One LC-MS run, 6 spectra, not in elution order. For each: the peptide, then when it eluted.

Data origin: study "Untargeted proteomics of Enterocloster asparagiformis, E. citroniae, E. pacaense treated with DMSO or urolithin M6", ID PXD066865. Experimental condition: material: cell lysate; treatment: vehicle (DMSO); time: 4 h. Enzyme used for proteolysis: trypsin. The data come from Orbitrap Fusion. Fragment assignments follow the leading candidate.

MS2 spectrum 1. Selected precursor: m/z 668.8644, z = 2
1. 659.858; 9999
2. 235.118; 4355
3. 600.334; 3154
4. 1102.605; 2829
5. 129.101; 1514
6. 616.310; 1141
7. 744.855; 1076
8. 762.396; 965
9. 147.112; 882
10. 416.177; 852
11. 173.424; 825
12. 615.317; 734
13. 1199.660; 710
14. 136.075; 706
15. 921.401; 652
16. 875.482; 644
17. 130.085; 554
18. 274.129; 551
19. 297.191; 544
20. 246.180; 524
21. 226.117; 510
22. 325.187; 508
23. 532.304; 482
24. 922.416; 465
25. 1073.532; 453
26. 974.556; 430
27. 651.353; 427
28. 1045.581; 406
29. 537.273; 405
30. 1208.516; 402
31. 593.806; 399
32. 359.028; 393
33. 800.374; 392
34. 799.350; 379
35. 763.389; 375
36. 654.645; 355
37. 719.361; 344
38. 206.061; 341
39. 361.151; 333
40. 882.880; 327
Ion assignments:
* 659.858 = precursor-H2O^2
* 235.118 = b2
* 600.334 = y12^2
* 1102.605 = y11
* 129.101 = y1-H2O
* 762.396 = y7
* 147.112 = y1
* 416.177 = internal TEGQ
* 1199.660 = y12
* 875.482 = y8
* 130.085 = y1-NH3
* 274.129 = b3-H2O
* 246.180 = y2
* 226.117 = internal PGA
* 325.187 = internal PGAV
* 532.304 = y5
* 1073.532 = b11-H2O
* 974.556 = y9
* 1045.581 = y10
* 537.273 = b11-H2O^2
Sequence: HPGAVLTEGQTVK
Est. probability: 99%
tR = 46.0 min

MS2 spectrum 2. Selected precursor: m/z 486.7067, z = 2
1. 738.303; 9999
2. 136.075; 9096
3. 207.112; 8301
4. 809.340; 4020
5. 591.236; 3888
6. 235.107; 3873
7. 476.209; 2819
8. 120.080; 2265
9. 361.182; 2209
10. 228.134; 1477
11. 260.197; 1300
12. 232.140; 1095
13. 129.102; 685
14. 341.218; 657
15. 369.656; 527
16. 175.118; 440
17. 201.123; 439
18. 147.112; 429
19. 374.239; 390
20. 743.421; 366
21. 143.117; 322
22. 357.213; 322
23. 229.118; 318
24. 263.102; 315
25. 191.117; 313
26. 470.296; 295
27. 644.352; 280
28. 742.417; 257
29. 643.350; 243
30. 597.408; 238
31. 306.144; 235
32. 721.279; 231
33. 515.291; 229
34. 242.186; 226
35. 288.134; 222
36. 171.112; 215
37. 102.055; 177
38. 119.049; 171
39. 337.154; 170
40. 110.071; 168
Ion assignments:
* 738.303 = y6
* 136.075 = immonium Y
* 207.112 = a2
* 809.340 = y7
* 591.236 = y5
* 235.107 = b2
* 476.209 = y4
* 120.080 = immonium F
* 361.182 = y3
* 232.140 = y2
* 369.656 = y6^2
* 175.118 = y1
* 263.102 = internal FD
* 721.279 = y6-NH3
* 102.055 = immonium E
Sequence: YAFDDEGR
Est. probability: 99%
tR = 59.5 min

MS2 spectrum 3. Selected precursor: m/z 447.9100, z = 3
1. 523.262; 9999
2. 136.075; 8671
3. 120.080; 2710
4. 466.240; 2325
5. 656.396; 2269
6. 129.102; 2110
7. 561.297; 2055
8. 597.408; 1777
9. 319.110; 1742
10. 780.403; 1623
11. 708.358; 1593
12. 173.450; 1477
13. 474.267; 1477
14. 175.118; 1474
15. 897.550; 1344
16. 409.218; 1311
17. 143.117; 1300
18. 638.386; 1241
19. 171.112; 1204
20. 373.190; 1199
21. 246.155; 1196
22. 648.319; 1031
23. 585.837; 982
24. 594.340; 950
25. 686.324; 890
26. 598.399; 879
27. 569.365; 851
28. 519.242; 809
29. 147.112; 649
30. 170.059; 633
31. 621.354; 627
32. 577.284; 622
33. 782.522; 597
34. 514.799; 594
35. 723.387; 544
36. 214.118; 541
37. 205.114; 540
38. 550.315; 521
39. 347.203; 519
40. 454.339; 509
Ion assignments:
* 523.262 = y5
* 136.075 = immonium Y
* 466.240 = y4
* 656.396 = b6
* 175.118 = y1
* 409.218 = y3
* 638.386 = b6-H2O
* 246.155 = y2
* 686.324 = y6
* 569.365 = b5
* 205.114 = y3^2
* 454.339 = b4
Sequence: KIIVDSYGGYAR
Est. probability: 99%
tR = 65.3 min

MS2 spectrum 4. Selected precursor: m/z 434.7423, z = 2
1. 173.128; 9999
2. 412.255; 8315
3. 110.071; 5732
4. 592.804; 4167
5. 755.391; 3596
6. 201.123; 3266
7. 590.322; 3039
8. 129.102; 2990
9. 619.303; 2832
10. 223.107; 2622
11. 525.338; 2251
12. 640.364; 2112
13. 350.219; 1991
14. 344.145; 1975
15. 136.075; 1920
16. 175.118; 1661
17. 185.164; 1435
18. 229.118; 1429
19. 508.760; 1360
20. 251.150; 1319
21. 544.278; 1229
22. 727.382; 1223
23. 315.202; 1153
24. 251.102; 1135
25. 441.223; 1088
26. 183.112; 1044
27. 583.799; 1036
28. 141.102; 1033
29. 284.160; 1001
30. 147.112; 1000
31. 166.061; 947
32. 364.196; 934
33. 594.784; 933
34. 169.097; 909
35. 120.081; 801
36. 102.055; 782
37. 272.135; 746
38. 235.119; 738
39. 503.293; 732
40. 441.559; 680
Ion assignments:
* 412.255 = y4
* 755.391 = y7
* 201.123 = a2
* 129.102 = y1-H2O
* 525.338 = y5
* 640.364 = y6
* 344.145 = b3
* 229.118 = b2
* 315.202 = y3
* 147.112 = y1
Sequence: IDDLPPAK
Est. probability: 99%
tR = 52.1 min

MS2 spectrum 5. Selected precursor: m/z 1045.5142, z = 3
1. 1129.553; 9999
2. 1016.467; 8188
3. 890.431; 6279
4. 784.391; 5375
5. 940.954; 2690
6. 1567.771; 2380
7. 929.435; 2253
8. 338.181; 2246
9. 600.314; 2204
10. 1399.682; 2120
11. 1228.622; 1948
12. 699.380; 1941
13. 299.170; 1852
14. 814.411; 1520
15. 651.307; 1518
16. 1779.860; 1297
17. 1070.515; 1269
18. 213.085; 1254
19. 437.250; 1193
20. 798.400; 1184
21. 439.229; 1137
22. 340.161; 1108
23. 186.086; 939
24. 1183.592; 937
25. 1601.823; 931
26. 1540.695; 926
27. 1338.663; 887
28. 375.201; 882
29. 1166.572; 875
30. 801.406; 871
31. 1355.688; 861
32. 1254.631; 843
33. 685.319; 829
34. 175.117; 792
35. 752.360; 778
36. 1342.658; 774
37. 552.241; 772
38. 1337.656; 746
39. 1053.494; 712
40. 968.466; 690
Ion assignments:
* 1129.553 = y9
* 1016.467 = y8
* 890.431 = y16^2
* 784.391 = y14^2
* 940.954 = y17^2
* 1567.771 = b16
* 929.435 = y7
* 338.181 = y2
* 600.314 = y4
* 1399.682 = y12
* 1228.622 = y10
* 699.380 = y5
* 299.170 = b3
* 814.411 = y6
* 1779.860 = y16
* 1070.515 = b11
* 213.085 = internal PD
* 437.250 = y3
* 798.400 = b8
* 439.229 = internal PAGNV
* 340.161 = internal PAGN
* 186.086 = b2
* 1183.592 = b12
* 1338.663 = b14-NH3
* 1166.572 = b12-NH3
* 1355.688 = b14
* 1254.631 = b13
* 685.319 = b7
* 175.117 = y1
* 1342.658 = y11
* 552.241 = internal PDPAGN
* 1337.656 = b14-H2O
* 1053.494 = b11-NH3
Sequence: NALDGVDINTGIATPDPAGNVLSDDVYVYR
Est. probability: 99%
tR = 133.8 min

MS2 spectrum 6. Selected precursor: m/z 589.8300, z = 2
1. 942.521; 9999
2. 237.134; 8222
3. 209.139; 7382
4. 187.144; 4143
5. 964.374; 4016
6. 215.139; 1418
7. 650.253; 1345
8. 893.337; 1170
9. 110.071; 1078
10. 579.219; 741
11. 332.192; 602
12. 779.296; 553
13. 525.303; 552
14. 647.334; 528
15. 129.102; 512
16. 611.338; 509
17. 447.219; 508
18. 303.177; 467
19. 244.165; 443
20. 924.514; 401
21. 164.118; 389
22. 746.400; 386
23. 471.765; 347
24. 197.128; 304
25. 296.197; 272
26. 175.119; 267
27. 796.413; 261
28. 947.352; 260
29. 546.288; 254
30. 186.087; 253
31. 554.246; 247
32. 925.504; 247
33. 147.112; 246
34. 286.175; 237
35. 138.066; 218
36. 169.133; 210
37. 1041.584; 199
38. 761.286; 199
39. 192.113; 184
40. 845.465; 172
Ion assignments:
* 942.521 = y9
* 237.134 = b2
* 209.139 = a2
* 110.071 = immonium H
* 332.192 = y3
* 647.334 = y6
* 129.102 = y1-H2O
* 611.338 = internal PVVTVD
* 447.219 = y4
* 924.514 = y9-H2O
* 746.400 = y7
* 471.765 = y9^2
* 197.128 = internal VP
* 296.197 = internal VPV
* 546.288 = y5
* 186.087 = internal GQ
* 925.504 = y9-NH3
* 147.112 = y1
* 169.133 = internal VP-CO
* 1041.584 = y10
* 845.465 = y8
Sequence: HVPVVTVDGQK
Est. probability: 99%
tR = 47.7 min